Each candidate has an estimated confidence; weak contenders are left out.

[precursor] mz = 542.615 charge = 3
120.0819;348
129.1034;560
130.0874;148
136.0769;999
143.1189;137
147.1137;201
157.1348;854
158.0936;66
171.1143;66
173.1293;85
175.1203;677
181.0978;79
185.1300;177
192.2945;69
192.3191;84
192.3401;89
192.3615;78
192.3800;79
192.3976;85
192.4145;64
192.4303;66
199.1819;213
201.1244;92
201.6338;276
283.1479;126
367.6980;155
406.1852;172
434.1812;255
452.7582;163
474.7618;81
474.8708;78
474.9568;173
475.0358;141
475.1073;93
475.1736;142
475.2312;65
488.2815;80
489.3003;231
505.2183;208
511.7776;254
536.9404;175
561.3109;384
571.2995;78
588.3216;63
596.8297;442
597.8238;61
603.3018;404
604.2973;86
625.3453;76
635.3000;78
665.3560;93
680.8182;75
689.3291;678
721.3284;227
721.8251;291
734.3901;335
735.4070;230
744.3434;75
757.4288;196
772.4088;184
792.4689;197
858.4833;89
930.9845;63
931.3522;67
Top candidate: [Gln->pyro-Glu]-QGQHAVSAYLADARR
Probability: 0.99
Molecular formula: C69H108N24O22
Share of listed intensity explained: 33%
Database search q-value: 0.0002
Protein match: Regulator of telomere elongation helicase 1 (RTEL1, Q9NZ71)
Position in protein: 1055-1069
Taxon: Homo sapiens
Order not shown by the fragments: Q1-Q3, S7-L10, A11-D12, A13-R14
Explained peaks: 175.1203 -> y1 | 201.6338 -> y3++ | 588.3216 -> y5 | 511.7776 -> y9++ | 561.3109 -> y10++ | 596.8297 -> y11++ | 665.3560 -> y12++ | 434.1812 -> b4 | 505.2183 -> b5 | 158.0936 -> y1-NH3 | 571.2995 -> y5-NH3 | 744.3434 -> b8-H2O | 406.1852 -> a4 | 536.9404 -> p-NH3+++ | 136.0769 -> Y immonium

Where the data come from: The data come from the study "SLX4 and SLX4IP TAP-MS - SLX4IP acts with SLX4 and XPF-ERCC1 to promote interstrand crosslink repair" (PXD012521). The sample was sourced from Homo sapiens. The sample: strain: HEK293T; material: cells; treatment: untreated; extract: tandem affinity purification (streptavidin and S-protein beads). Proteins were subjected to digestion with trypsin. Measured on Q Exactive (HCD).